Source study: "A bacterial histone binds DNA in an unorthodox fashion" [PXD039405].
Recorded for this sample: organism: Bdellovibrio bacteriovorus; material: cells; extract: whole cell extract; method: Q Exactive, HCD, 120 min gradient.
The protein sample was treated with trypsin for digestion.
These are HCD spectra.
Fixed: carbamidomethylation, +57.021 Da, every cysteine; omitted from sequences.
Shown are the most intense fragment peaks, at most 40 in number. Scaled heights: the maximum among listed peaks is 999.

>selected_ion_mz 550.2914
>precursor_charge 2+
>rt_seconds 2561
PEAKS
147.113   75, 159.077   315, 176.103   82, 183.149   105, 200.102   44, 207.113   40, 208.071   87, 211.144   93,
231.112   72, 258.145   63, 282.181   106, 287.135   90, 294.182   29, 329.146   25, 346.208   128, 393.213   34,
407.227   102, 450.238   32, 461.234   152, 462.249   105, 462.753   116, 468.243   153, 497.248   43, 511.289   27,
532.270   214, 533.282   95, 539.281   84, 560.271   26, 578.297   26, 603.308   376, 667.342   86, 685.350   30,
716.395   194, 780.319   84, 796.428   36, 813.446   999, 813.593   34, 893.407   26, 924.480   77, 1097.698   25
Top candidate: SAQPLAADAQK (confidence 99%)
Modifications: none
Formula: C46H78N14O17
Error: +1.2 ppm
Share of listed intensity explained: 81%
Backbone bonds with an ion: 8 of 10
Species: Bdellovibrio bacteriovorus
Observed mass: 1098.568 Da
Residues whose order the peaks leave open: S1-A2, A9-Q10
What each peak is:
147.113 → y(1)
159.077 → b(2)
183.149 → internal-PL-CO
200.102 → internal-AQ
211.144 → internal-PL
258.145 → y(2)-NH3
282.181 → internal-PLA
287.135 → b(3)
329.146 → internal-AADA
346.208 → y(3)
407.227 → y(8)^2+
461.234 → y(4)
462.249 → y(9)-H2O^2+
462.753 → y(9)-H2O^2+ 13C
468.243 → internal-PLAAD
532.270 → y(5)
539.281 → internal-PLAADA
603.308 → y(6)
716.395 → y(7)
796.428 → y(8)-NH3
813.446 → y(8)
924.480 → y(9)-NH3